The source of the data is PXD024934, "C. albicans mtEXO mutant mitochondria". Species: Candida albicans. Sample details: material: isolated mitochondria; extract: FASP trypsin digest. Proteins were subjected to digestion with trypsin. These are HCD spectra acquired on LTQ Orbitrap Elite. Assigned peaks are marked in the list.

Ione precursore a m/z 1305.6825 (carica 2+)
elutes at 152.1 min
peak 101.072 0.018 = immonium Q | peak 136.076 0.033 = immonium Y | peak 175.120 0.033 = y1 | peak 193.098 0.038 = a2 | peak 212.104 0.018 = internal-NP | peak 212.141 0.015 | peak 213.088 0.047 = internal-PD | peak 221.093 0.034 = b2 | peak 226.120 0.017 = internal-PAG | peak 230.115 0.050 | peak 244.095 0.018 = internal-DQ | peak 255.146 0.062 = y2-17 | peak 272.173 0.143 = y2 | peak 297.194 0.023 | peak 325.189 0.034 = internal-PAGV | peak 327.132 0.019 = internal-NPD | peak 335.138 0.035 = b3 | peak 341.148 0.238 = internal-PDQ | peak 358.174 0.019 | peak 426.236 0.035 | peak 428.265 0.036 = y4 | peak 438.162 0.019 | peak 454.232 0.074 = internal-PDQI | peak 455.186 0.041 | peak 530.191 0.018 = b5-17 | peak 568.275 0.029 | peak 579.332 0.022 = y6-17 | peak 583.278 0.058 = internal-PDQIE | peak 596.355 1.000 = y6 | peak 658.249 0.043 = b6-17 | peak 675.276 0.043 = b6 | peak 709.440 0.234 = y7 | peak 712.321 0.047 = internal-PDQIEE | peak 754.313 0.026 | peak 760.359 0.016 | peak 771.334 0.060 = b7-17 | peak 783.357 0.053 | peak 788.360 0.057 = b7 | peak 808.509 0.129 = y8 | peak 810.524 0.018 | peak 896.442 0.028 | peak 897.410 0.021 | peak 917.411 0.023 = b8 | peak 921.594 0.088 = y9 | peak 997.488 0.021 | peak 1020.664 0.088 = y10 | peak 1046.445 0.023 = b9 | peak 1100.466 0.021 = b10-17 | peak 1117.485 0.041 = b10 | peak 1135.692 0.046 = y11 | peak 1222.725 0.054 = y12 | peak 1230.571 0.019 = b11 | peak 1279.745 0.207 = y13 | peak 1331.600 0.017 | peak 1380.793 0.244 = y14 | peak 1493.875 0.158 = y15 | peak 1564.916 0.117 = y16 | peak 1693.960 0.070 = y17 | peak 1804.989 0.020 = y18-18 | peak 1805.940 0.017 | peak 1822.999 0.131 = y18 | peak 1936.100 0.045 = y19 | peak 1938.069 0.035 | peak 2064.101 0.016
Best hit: GYNPDQIEEALTGSDVIVIPAGVPR
Estimated confidence: high, 99%
Alternatives: none close
Mods: none | Formula: C115H184N30O39 | Calculated monoisotopic mass: 2609.3337 Da | Precursor mass error: +6.4 ppm | Share of listed intensity explained: 89% | Bonds covered: 19 of 24 | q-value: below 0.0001 | Measured neutral mass: 2609.350 Da | Order not shown by the fragments: G1-Y2, P4-Q6, P20-A21, G22-V23